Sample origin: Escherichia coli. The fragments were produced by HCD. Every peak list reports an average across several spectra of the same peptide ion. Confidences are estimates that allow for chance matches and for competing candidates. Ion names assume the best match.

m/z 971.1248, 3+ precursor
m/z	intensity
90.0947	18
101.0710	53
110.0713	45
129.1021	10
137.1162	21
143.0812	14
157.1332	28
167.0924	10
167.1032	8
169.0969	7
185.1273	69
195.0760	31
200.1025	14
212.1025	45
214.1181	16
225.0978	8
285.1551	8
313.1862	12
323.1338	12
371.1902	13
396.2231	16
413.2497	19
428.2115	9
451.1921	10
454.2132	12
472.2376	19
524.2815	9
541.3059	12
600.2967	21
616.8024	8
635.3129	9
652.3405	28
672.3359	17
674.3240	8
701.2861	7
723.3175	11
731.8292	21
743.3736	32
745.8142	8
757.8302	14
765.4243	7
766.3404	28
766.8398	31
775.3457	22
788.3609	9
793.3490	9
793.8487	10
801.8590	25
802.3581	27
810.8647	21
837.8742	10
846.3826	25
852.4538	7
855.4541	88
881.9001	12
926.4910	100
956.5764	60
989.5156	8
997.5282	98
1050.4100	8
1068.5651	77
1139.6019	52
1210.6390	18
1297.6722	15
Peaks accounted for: y6 (775.35), y7 +A (846.38), b2 +LA (185.13), b3 +Q (313.19), y13-NH3 (1297.67), a2 (157.13), imm Q (101.07), imm H (110.07)
Interpretation: LAQMQQLSHQDDDSAAAAALAAQTGE[+57.0215]R[+57.0215]
Assignment confidence: low, 55%
Other contenders: anything else, low, 45%